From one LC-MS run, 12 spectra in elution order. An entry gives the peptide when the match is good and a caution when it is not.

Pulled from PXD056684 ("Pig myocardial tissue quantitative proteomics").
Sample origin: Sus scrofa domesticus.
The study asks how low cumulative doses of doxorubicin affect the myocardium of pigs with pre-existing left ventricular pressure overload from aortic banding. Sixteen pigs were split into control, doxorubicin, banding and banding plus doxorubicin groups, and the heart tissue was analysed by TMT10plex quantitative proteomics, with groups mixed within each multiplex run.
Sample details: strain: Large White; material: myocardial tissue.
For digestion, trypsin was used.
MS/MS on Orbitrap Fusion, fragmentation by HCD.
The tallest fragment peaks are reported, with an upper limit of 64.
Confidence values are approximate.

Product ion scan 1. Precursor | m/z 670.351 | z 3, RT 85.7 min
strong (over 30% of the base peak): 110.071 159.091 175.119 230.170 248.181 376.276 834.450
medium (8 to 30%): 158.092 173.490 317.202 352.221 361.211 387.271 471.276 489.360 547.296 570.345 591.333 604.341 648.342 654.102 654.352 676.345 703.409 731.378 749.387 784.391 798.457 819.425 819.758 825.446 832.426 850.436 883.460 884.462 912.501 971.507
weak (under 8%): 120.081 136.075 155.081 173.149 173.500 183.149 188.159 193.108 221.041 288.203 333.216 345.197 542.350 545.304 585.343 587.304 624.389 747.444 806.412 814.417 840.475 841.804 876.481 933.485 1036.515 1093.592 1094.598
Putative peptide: (tmt)-DTTTTTWHMVSATVAR via the M+2 peak (confidence 0.90)
PTMs: a TMT 6/10/11-plex tag on the N-terminus; Elemental formula: C83[13C]4H140N23[15N]O28S
Fragment ions: 175.119 is y1; 604.341 is y6; 703.409 is y7; 834.450 is y8; 971.507 is y9; 345.197 is b1; 547.296 is b3; 648.342 is b4; 749.387 is b5; 850.436 is b6; 1036.515 is b7; 158.092 is y1-NH3; 731.378 is b5-H2O; 832.426 is b6-H2O; 317.202 is a1; 110.071 is Imm-H; 159.091 is Imm-W; 230.170 is cleaved tag

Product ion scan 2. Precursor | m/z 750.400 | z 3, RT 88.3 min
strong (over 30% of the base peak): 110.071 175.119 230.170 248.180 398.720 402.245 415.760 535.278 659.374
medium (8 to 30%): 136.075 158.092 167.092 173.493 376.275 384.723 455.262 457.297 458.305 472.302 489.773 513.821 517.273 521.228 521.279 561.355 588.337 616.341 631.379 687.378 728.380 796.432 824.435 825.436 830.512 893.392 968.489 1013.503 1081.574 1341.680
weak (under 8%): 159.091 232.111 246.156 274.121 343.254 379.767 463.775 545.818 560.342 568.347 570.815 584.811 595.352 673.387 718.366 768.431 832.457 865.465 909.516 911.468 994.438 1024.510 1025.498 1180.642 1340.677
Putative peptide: (tmt)-INMAHLC(cam)VIGSHAVN(deam)GVAR (confidence 0.99)
PTMs: a TMT 6/10/11-plex tag on the N-terminus, carbamidomethylation on C7 and deamidation on N15; Elemental formula: C93[13C]4H162N29[15N]O27S2
Fragment ions: 175.119 is y1; 246.156 is y2; 402.245 is y4; 517.273 is y5; 616.341 is y6; 687.378 is y7; 824.435 is y8; 911.468 is y9; 968.489 is y10; 1081.574 is y11; 1180.642 is y12; 1340.677 is y13; 343.254 is b1; 457.297 is b2; 588.337 is b3; 659.374 is b4; 796.432 is b5; 398.720 is b5++; 909.516 is b6; 455.262 is b6++; 535.278 is b7++; 584.811 is b8++; 158.092 is y1-NH3; 560.342 is a3; 631.379 is a4; 274.121 is int LC(cam); 110.071 is Imm-H; 230.170 is cleaved tag; 1341.680 is y13 13C

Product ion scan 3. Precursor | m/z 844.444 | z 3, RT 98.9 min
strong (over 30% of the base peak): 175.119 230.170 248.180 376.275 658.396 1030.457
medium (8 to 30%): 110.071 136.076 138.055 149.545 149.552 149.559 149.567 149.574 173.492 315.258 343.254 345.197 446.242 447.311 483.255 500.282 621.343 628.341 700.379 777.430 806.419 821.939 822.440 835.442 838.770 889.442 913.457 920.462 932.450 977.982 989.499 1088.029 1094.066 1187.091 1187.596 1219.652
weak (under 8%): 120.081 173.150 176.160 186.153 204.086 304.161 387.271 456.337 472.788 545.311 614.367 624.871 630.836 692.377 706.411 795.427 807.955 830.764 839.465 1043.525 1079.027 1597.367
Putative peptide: (tmt)-DTVTQDN(-nh3)GIRPSSLEQMAK(tmt) (confidence 0.70)
Fragment ions: 376.275 is y1; 447.311 is y2; 706.411 is y4; 1219.652 is y9; 821.939 is y13++; 1094.066 is y18++; 345.197 is b1; 446.242 is b2; 545.311 is b3; 889.442 is b6; 913.457 is b15++; 838.770 is precursor-NH3+++; 230.170 is cleaved tag; 822.440 is y13++ 13C

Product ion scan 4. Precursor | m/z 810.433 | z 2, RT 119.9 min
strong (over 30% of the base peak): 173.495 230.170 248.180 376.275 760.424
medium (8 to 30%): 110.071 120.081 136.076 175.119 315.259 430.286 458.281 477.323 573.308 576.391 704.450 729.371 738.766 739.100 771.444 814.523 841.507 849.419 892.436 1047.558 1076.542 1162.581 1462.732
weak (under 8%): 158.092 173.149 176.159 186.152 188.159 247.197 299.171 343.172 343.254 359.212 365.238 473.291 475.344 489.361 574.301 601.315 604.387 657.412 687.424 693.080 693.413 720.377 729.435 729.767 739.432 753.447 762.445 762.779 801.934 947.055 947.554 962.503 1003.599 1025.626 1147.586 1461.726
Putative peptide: (tmt)-K(succ)DFELNALNAR (confidence 0.90)
PTMs: a TMT 6/10/11-plex tag on the N-terminus and succinylation on K1; Elemental formula: C68[13C]4H115N18[15N]O23
Fragment ions: 175.119 is y1; 771.444 is y7; 1047.558 is y9; 1162.581 is y10; 458.281 is b1; 573.308 is b2; 720.377 is b3; 849.419 is b4; 962.503 is b5; 1076.542 is b6; 1147.586 is b7; 574.301 is b7++; 158.092 is y1-NH3; 343.172 is y3-NH3; 430.286 is a1; 299.171 is int LNA; 120.081 is Imm-F; 230.170 is cleaved tag

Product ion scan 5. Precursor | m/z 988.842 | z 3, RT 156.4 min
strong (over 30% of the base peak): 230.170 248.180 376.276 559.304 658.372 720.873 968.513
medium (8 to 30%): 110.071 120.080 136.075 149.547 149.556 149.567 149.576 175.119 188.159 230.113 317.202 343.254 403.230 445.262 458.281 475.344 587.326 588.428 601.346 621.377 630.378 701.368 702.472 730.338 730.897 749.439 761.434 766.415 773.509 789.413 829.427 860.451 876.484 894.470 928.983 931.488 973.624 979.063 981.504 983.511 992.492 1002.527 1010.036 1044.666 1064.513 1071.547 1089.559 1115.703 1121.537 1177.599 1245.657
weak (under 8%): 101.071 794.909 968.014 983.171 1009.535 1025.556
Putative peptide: (tmt)-NK(tmt)YGSETSDFTVSVFIPEEEAR via the M+1 peak (confidence 0.60); alternatively (tmt)-LQEDK(tmt)EQMAQQLAQETQGFQR (confidence 0.20)
Fragment ions under the best match: 175.119 is y1; 730.338 is y6; 1089.559 is y9; 720.873 is b9++; 894.470 is b12++; 1071.547 is y9-H2O; 928.983 is b13-H2O++; 120.080 is Imm-F; 136.075 is Imm-Y; 230.170 is cleaved tag

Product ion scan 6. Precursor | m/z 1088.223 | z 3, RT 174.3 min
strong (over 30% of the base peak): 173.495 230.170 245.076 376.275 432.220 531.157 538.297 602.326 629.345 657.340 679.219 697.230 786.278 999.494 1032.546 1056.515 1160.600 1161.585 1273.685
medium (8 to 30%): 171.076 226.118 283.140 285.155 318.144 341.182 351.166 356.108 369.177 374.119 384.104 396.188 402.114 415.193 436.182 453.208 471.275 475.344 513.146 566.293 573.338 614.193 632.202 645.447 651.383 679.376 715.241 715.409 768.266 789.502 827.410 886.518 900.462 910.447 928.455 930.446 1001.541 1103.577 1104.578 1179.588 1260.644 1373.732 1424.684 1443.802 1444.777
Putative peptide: (tmt)-GPSGEP(ox)GTAGPP(ox)GTP(ox)GPQGILGAP(ox)GFLGLP(ox)GSR (confidence 0.35)
Fragment ions: 432.220 is y4; 602.326 is y6; 715.409 is y7; 1032.546 is y10; 1103.577 is y11; 1160.600 is y12; 1273.685 is y13; 1443.802 is y15; 471.275 is b3; 657.340 is b5; 827.410 is b7; 928.455 is b8; 999.494 is b9; 1056.515 is b10; 1424.684 is b14; 415.193 is y4-NH3; 910.447 is b8-H2O; 629.345 is a5; 900.462 is a8; 226.118 is int AGP; 283.140 is int GPQ; 318.144 is int P(ox)GF; 341.182 is int GLP(ox)G; 369.177 is int PP(ox)GT; 396.188 is int P(ox)GPQ; 453.208 is int P(ox)GPQG; 566.293 is int P(ox)GPQGI; 230.170 is cleaved tag; 1104.578 is y11 13C

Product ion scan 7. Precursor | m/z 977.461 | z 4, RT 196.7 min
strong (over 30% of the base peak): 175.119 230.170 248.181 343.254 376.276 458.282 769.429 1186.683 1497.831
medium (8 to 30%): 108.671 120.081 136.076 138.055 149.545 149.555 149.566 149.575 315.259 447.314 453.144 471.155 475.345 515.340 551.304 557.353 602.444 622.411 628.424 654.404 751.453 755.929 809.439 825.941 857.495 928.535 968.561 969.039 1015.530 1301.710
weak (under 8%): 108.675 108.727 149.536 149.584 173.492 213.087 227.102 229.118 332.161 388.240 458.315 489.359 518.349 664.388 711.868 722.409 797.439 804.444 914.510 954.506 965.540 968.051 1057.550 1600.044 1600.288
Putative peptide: (tmt)-ALTINDADDSDAGTYTVTVENANN(deam)LEC(cam)SSC(cam)VK(tmt) (confidence 0.35); alternatively (tmt)-ALTINDADDSDAGTYTVTVENAN(deam)NLEC(cam)SSC(cam)VK(tmt) (confidence 0.30); alternatively (tmt)-ALTINDADDSDAGTYTVTVEN(deam)ANNLEC(cam)SSC(cam)VK(tmt) (confidence 0.25)
Fragment ions under the best match: 376.276 is y1; 475.345 is y2; 722.409 is y4; 809.439 is y5; 515.340 is b3; 628.424 is b4; 857.495 is b6; 928.535 is b7; 458.315 is y2-NH3; 136.076 is Imm-Y; 230.170 is cleaved tag

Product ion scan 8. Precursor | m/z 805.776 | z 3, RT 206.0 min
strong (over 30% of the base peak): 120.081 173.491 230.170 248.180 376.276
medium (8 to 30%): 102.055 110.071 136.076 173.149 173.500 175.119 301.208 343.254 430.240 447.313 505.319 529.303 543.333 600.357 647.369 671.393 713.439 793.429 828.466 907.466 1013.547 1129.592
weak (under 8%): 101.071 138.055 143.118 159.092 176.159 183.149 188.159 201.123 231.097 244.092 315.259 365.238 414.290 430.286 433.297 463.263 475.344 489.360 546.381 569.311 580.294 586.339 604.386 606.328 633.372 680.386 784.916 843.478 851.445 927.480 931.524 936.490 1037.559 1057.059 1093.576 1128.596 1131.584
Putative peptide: (tmt)-ALEGLDQGITEILMNRPSAR via the M+2 peak (confidence 0.99)
PTMs: a TMT 6/10/11-plex tag on the N-terminus; Elemental formula: C100[13C]4H178N29[15N]O33S
Fragment ions: 175.119 is y1; 430.240 is y4; 586.339 is y5; 529.303 is y9++; 793.429 is y14++; 1057.059 is y19++; 301.208 is b1; 414.290 is b2; 543.333 is b3; 600.357 is b4; 713.439 is b5; 828.466 is b6; 1013.547 is b8; 569.311 is y5-NH3; 927.480 is y8-NH3; 784.916 is y14-NH3++; 101.071 is Imm-Q; 102.055 is Imm-E; 230.170 is cleaved tag

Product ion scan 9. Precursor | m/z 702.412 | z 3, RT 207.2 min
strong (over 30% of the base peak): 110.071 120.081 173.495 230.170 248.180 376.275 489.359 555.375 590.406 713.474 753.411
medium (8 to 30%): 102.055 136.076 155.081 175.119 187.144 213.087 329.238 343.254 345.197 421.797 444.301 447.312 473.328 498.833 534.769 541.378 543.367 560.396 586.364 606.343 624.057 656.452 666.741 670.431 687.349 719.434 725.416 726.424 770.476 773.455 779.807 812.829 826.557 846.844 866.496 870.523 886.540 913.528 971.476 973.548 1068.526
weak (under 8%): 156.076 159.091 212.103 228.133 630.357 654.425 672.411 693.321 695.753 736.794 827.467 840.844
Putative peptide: (tmt)-LTLDTIFVPNTGK(succ)K(tmt) (confidence 0.60)
Fragment ions: 376.275 is y1; 973.548 is y6; 343.254 is b1; 444.301 is b2; 672.411 is b4; 773.455 is b5; 886.540 is b6; 120.081 is Imm-F; 230.170 is cleaved tag

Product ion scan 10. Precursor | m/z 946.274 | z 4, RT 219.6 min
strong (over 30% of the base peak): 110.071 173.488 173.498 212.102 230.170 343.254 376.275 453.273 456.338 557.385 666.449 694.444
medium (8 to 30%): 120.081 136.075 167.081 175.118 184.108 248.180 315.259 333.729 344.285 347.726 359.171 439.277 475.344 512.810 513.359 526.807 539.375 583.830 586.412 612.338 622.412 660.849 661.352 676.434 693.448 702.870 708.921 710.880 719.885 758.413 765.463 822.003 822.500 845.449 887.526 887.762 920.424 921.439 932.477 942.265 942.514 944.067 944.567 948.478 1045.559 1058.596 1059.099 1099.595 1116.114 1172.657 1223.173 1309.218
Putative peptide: unidentified

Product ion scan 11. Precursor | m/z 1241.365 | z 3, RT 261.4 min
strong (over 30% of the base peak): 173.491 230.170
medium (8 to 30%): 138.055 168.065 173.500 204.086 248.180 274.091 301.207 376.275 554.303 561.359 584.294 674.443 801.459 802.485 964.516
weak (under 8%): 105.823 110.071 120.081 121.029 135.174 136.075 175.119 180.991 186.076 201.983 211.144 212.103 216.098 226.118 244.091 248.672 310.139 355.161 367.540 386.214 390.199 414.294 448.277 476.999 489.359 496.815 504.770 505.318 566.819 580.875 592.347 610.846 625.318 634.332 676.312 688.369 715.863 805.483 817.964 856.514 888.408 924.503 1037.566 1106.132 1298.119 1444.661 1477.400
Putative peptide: (tmt)-AFLLMASQYQQPQENDVAALLK(tmt)PISEK(tmt) via the M+2 peak (confidence 0.70); alternatively (tmt)-AFLLMASQYQQPQEN(deam)DVAALLK(tmt)PISEK(tmt) via the M+1 peak (confidence 0.15)
Fragment ions under the best match: 376.275 is y1; 505.318 is y2; 592.347 is y3; 802.485 is y5; 301.207 is b1; 448.277 is b2; 561.359 is b3; 674.443 is b4; 805.483 is b5; 120.081 is Imm-F; 136.075 is Imm-Y; 230.170 is cleaved tag

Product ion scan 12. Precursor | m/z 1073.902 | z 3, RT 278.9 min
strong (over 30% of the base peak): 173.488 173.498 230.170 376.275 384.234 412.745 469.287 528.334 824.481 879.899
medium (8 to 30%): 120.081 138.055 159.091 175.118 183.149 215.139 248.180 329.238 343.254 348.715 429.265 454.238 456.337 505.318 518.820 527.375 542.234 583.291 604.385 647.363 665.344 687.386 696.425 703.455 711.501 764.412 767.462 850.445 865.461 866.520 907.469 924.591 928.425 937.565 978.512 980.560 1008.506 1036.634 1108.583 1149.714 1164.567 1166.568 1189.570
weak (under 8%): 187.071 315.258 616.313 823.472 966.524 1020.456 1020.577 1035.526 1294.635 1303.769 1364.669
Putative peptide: (tmt)-AAGVPAAGLVLITPPPLC(cam)EAAWEQEC(cam)LR via the M+1 peak (confidence 0.90)
PTMs: a TMT 6/10/11-plex tag on the N-terminus, carbamidomethylation on C18 and carbamidomethylation on C26; Elemental formula: C141[13C]4H233N36[15N]O41S2
Fragment ions: 175.118 is y1; 1020.456 is y7; 879.899 is y14++; 928.425 is y15++; 429.265 is b3; 528.334 is b4; 696.425 is b6; 767.462 is b7; 824.481 is b8; 937.565 is b9; 1036.634 is b10; 1149.714 is b11; 159.091 is Imm-W; 230.170 is cleaved tag